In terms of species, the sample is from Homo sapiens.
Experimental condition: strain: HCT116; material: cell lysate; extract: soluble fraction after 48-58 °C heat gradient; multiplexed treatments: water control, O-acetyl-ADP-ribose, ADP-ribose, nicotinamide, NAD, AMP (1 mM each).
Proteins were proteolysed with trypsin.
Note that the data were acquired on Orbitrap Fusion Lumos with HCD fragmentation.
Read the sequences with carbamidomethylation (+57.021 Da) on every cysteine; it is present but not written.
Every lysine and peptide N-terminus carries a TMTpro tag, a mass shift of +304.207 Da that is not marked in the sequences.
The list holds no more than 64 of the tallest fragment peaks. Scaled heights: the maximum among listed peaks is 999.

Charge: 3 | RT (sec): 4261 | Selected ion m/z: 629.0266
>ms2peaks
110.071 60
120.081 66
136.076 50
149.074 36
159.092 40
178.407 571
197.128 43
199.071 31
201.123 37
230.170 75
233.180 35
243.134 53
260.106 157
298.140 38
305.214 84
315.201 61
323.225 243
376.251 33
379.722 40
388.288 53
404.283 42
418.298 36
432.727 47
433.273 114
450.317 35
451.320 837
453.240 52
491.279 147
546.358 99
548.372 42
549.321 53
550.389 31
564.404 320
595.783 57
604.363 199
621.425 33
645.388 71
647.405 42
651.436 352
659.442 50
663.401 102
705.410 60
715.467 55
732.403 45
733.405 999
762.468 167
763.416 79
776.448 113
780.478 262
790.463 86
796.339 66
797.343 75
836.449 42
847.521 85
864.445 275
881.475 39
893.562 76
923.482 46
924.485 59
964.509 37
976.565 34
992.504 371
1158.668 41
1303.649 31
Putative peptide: ADLEMQIESLK
How sure: 99%
Formula: C70[13C]14H143N15[15N]4O26S
Calculated monoisotopic mass: 1884.0523 Da
Mass error: +3.0 ppm
Explained intensity: 59%
Backbone bonds with an ion: 10 of 10
Neutral mass: 1884.058 Da
Peaks accounted for: [(451.320, "y1 +K"), (564.404, "y2 +L"), (651.436, "y3 +S"), (780.478, "y4 +E"), (893.562, "y5 +I"), (376.251, "b1 +A"), (491.279, "b2 +D"), (604.363, "b3 +L"), (733.405, "b4 +E"), (864.445, "b5 +M"), (992.504, "b6 +Q"), (762.468, "y4-18"), (1303.649, "b9-18"), (705.410, "a4"), (836.449, "a5"), (964.509, "a6"), (201.123, "internal SL"), (243.134, "internal LE"), (260.106, "internal MQ"), (305.214, "whole tag")]